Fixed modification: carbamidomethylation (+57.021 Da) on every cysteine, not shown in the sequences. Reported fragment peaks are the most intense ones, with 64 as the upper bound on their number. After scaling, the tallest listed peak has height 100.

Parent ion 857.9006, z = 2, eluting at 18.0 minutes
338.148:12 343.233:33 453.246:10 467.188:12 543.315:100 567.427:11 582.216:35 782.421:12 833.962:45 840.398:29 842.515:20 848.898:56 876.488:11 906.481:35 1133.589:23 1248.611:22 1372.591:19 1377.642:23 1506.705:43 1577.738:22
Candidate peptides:
1. HAEEN[+0.9840]GAEVFEGTPVK	90%
PTMs: deamidation on N5
Theoretical neutral mass: 1713.7846 Da
Intensity explained: 54%
From protein: Tryptophan halogenase (MXAN_1285, Q1DCT1)
Taxon: Myxococcus xanthus
Measured neutral mass: 1713.787 Da
Order taken from the database: G6-E8, V9-T13, P14-K16
Marked peaks:
338.148 12 b3
343.233 33 y3
453.246 10 unknown
467.188 12 b4
543.315 100 unknown
567.427 11 unknown
582.216 35 b5
782.421 12 unknown
833.962 45 unknown
840.398 29 unknown
842.515 20 unknown
848.898 56 prec-18^2
876.488 11 y8
906.481 35 unknown
1133.589 23 y11
1248.611 22 y12
1372.591 19 b13
1377.642 23 y13
1506.705 43 y14
1577.738 22 y15

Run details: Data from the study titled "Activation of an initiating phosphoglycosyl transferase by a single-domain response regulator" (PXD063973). Sample source (organism): Myxococcus xanthus DK 1622. Experimental condition: strain: DK1622 background; material: cells. Digestion was done with trypsin. MS/MS on Orbitrap Exploris 480, fragmentation by HCD.